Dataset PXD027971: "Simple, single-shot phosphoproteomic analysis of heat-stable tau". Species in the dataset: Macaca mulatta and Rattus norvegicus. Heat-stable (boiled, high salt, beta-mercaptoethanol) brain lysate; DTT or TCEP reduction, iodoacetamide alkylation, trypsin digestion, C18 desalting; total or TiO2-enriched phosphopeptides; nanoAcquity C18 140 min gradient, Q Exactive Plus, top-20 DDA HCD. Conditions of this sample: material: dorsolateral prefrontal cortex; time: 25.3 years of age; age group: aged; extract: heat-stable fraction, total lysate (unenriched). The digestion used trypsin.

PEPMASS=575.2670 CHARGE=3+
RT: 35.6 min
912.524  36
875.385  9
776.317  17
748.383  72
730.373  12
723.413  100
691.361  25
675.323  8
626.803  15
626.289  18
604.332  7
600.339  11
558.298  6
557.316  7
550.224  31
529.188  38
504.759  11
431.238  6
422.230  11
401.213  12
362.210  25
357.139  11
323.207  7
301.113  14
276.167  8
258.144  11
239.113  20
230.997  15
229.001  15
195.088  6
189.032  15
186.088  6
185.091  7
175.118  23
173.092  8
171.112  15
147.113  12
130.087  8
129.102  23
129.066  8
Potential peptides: {"AGGDTAPSGDGDPPKPER": 0.90}
Modified residues: none
Chemical formula: C70H110N22O29
Precursor mass error: -1.0 ppm
Intensity explained: 34%
Residues whose order the peaks leave open: A1-G2, T5-D12, P13-K15, P16-E17
Fragment ions:
912.524  36 (unknown)
875.385  9 (unknown)
776.317  17 (unknown)
748.383  72 (unknown)
730.373  12 (unknown)
723.413  100 (y6)
691.361  25 (unknown)
675.323  8 (unknown)
626.803  15 (unknown)
626.289  18 (unknown)
604.332  7 (unknown)
600.339  11 (unknown)
558.298  6 (unknown)
557.316  7 (unknown)
550.224  31 (unknown)
529.188  38 (internal PSGDGD)
504.759  11 (unknown)
431.238  6 (unknown)
422.230  11 (unknown)
401.213  12 (y3)
362.210  25 (y6^2+)
357.139  11 (internal PSGD)
323.207  7 (internal PPK)
301.113  14 (b4)
276.167  8 (unknown)
258.144  11 (unknown)
239.113  20 (unknown)
230.997  15 (unknown)
229.001  15 (unknown)
195.088  6 (unknown)
189.032  15 (unknown)
186.088  6 (b3)
185.091  7 (unknown)
175.118  23 (y1)
173.092  8 (unknown)
171.112  15 (unknown)
147.113  12 (unknown)
130.087  8 (unknown)
129.102  23 (unknown)
129.066  8 (b2)